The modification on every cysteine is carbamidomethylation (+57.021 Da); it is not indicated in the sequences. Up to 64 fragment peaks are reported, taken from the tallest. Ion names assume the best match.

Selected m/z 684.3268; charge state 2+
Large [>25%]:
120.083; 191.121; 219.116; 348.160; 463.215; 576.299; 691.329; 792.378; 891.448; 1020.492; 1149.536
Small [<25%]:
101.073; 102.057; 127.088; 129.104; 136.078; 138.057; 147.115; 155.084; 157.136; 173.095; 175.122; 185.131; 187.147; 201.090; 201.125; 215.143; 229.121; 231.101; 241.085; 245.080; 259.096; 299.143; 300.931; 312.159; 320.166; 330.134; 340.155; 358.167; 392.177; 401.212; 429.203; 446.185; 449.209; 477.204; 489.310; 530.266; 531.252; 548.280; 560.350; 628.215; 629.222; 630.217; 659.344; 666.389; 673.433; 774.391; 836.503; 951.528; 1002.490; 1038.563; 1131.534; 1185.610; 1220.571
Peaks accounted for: 175.122 [y1 +R], 392.177 [y3 +GC], 463.215 [y4 +A], 576.299 [y5 +I], 691.329 [y6 +D], 792.378 [y7 +T], 891.448 [y8 +V], 1020.492 [y9 +E], 1149.536 [y10 +E], 1220.571 [y11 +A], 219.116 [b2 +FA], 348.160 [b3 +E], 477.204 [b4 +E], 446.185 [y4-NH3], 1002.490 [y9-H2O], 1131.534 [y10-H2O], 191.121 [a2], 320.166 [a3], 449.209 [a4], 157.136 [internal-IA-CO], 173.095 [internal-AE-CO], 185.131 [internal-IA], 201.090 [internal-AE], 201.125 [internal-VT], 229.121 [internal-EV], 231.101 [internal-EE-CO], 241.085 [internal-EE-H2O], 259.096 [internal-EE], 330.134 [internal-AEE], 340.155 [internal-EEV-H2O], 358.167 [internal-EEV], 429.203 [internal-AEEV], 102.057 [immonium E], 120.083 [immonium F]
Peptide matches:
1) FAEEVTDIAGCR [99%]
Elemental formula: C57H90N16O21S
Theoretical neutral mass: 1366.6187 Da
Mass error: +14.9 ppm
Source protein: GTP diphosphokinase (relP, A0A1D2LK92)
Residues: 65-76
Taxon: Brochothrix thermosphacta

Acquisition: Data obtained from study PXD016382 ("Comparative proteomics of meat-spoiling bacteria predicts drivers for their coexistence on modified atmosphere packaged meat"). Sample details: material: bacterial cells; medium: meat simulation medium; time: exponential growth phase. The peptides result from digestion with trypsin. The instrument was Q Exactive HF-X, and the fragmentation method was HCD.